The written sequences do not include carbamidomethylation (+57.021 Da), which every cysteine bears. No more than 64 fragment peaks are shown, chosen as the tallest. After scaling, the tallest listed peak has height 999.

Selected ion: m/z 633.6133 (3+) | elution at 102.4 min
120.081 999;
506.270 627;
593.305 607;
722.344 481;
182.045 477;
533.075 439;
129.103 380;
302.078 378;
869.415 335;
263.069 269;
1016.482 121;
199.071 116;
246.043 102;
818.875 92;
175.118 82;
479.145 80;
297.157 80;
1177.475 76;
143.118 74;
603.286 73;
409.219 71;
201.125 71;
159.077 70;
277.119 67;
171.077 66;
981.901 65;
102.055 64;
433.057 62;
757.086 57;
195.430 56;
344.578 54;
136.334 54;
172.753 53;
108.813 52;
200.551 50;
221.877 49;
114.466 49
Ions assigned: immonium F (120.081), y4+ (506.270), y5+ (593.305), y6+ (722.344), y7+ (869.415), b2+ (263.069), y8+ (1016.482), b2-CH4SO+ (199.071), y13++ (818.875), y1+ (175.118), b4+ (479.145), y5++ (297.157), b9+ (1177.475), y3+ (409.219), int. EF (277.119), immonium E (102.055)
Call: DM[+15.9949]ESFKEFFESPSFR [near certain]
Theoretical neutral mass: 1897.8193 Da; Backbone bonds with an ion: 9 of 14; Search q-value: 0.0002

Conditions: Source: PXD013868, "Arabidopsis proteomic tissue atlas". Sampled organism(s): Arabidopsis thaliana. Sample details: strain: Columbia-0; genotype: wild type. Proteolysis: trypsin. Fragment spectra were generated by HCD and measured on Q Exactive HF.